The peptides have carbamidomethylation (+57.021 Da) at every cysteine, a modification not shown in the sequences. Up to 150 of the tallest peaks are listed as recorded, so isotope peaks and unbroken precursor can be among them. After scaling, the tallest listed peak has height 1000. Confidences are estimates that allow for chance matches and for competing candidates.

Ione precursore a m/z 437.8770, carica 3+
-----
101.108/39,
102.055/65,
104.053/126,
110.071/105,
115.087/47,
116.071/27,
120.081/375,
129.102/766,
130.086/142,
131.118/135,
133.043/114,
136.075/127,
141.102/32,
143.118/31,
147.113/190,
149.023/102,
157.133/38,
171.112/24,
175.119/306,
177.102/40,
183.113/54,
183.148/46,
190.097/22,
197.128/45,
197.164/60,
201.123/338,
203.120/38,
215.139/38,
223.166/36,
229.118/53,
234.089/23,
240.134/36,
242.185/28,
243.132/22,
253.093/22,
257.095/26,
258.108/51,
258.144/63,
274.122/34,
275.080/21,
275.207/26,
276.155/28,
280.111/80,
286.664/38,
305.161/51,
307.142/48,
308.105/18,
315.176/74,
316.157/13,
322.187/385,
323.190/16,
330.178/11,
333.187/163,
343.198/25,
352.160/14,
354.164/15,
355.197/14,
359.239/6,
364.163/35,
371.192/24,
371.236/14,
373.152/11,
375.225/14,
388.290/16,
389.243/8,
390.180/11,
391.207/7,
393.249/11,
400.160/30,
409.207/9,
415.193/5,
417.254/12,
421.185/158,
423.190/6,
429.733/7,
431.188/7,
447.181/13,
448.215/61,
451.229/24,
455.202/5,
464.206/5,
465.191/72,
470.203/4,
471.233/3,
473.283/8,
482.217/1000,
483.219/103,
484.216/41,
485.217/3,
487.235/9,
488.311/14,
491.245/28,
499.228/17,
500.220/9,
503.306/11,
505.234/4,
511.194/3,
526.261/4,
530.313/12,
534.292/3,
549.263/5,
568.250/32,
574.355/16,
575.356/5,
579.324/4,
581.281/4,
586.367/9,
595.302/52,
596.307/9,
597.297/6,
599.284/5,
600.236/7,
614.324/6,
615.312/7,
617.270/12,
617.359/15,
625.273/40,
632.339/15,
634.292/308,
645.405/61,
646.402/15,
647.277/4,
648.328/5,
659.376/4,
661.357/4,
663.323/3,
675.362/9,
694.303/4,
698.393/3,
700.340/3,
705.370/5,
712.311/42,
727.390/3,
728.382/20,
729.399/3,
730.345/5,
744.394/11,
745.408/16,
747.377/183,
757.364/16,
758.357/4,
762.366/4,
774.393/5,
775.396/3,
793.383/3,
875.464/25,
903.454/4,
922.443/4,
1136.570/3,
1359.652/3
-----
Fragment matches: 147.113 y1 +K, 307.142 y2 +C, 364.163 y3 +G, 421.185 y4 +G, 568.250 y5 +F, 625.273 y6 +G, 712.311 y7 +S, 922.443 y9 +PI, 390.180 b3 +CTK, 487.235 b4 +P, 129.102 y1-H2O, 130.086 y1-NH3, 694.303 y7-H2O, 373.152 b3-NH3, 470.203 b4-NH3, 133.043 a1, 234.089 a2, 101.108 K immonium, 120.081 F immonium
Possible identities:
1) CTKPISGFGGCK: almost certain, 99%
Formula: C55H90N16O17S2
Intensity explained: 26%
Bond coverage: 9 of 11
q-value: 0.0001
Measured neutral mass: 1310.609 Da
Order not fixed by the main ion series: C1-K3
Looks chimeric with: KLWDASR (2+), giving 175.119 y1, 242.185 b2, 333.187 y3, 448.215 y4, 614.324 b5, 634.292 y5, 747.377 y6

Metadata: Biological source: Schistosoma mansoni. Sample details: material: male head; time: adult, 45 days after mouse infection; sex: male. The peptides result from digestion with trypsin.